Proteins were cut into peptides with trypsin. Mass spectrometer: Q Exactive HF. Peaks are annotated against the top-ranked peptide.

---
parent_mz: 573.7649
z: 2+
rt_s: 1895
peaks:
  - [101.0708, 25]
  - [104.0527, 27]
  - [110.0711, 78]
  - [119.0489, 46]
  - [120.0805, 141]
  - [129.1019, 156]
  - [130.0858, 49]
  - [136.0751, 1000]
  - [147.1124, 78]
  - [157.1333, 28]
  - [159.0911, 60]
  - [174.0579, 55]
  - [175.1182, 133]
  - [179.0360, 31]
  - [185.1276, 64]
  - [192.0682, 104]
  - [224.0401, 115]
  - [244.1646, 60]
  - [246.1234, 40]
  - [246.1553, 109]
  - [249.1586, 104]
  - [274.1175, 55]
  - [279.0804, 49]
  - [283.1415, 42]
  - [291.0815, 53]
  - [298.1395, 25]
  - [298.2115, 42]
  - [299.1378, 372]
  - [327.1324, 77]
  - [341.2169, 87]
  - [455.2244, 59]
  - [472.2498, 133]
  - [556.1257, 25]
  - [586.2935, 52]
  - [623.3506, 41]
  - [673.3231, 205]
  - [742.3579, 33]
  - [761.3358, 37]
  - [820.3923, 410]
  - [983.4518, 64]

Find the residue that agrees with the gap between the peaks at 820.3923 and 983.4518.
Taking the difference yields 163.0595, in agreement with tyrosine (Y), residue mass 163.0633.

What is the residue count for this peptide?
9 residues.

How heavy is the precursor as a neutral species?
Using (m/z − 1.00728) × 2, the mass is 1145.515 Da.

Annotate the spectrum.
| m/z | ion |
|---|---|
| 120.08 | immonium F |
| 136.08 | immonium Y |
| 175.12 | y_1 |
| 246.16 | y_2 |
| 298.14 | int(PEA) |
| 299.14 | a_2 |
| 327.13 | b_2 |
| 455.22 | y_4-NH3 |
| 472.25 | y_4 |
| 586.29 | y_5 |
| 673.32 | y_6 |
| 820.39 | y_7 |
| 983.45 | y_8 |

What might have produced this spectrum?
YYFSNPEAR - secure

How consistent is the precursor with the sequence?
Theory gives m/z 573.7644; the error is then +0.9 ppm.